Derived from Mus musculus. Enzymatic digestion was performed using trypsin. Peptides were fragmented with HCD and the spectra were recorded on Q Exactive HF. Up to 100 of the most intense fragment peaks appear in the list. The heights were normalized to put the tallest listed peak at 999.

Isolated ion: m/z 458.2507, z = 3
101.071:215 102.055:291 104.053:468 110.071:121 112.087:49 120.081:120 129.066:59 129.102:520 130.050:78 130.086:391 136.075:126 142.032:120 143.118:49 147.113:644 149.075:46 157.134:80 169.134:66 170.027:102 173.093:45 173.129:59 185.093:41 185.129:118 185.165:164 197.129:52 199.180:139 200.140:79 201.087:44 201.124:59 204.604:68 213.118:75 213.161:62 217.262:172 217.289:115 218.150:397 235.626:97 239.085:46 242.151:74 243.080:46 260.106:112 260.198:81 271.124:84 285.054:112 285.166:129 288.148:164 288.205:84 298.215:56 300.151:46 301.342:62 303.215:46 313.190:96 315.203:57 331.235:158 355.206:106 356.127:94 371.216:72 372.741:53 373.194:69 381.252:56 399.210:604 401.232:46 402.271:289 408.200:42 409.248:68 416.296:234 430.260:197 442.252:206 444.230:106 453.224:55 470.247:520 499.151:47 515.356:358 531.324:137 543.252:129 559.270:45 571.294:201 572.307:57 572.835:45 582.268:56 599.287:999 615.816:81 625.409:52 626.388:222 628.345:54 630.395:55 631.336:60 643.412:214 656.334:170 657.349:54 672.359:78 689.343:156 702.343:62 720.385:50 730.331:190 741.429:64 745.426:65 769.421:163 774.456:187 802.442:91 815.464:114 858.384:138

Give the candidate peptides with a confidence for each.
  RQNAEMQLAIAK | very strong, 99%

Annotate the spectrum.
| m/z | ion |
|---|---|
| 147.113 | y1 |
| 218.150 | y2 |
| 331.235 | y3 |
| 402.271 | y4 |
| 515.356 | y5 |
| 643.412 | y6 |
| 774.456 | y7 |
| 285.166 | b2 |
| 399.210 | b3 |
| 470.247 | b4 |
| 235.626 | b4^2+ |
| 599.287 | b5 |
| 300.151 | b5^2+ |
| 730.331 | b6 |
| 858.384 | b7 |
| 129.102 | y1-H2O |
| 130.086 | y1-NH3 |
| 200.140 | y2-H2O |
| 201.124 | y2-NH3 |
| 626.388 | y6-NH3 |
| 453.224 | b4-NH3 |
| 582.268 | b5-NH3 |
| 371.216 | a3 |
| 442.252 | a4 |
| 571.294 | a5 |
| 157.134 | int. LA-CO |
| 173.093 | int. AE-CO |
| 185.129 | int. LA |
| 201.087 | int. AE |
| 242.151 | int. QL |
| 260.106 | int. MQ |
| 298.215 | int. LAI |
| 444.230 | int. MQLA |
| 101.071 | immonium Q |
| 102.055 | immonium E |
| 104.053 | immonium M |
| 112.087 | immonium R-NH3 |

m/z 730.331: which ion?
Identity of m/z 730.331: b6 - the first 6 residues (RQNAEM), charge 1+.

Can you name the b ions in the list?
b2, b3, b4, b5, b6 and b7.

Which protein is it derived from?
Stromal interaction molecule 2 (Stim2, P83093), residues 370 to 381.

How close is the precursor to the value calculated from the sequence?
Error in ppm: +0.7 (calculated m/z 458.2504).